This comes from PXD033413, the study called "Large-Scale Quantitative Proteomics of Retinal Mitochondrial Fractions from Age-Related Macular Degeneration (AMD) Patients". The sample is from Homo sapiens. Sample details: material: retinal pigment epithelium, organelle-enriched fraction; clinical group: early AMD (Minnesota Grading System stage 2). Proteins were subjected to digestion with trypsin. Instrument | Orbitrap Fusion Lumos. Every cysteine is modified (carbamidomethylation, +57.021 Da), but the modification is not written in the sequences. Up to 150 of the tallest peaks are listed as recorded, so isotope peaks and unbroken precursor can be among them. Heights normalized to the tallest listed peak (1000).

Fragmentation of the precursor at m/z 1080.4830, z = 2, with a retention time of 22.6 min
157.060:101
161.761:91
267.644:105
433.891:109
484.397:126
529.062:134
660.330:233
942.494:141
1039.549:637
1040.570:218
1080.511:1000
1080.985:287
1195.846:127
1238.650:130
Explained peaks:
m/z 660.330: y6+
m/z 942.494: y9+
m/z 1039.549: y10+
m/z 1238.650: y12+
Assignment: CNTGSEGSEAQPPGKPSTEAR [uncertain]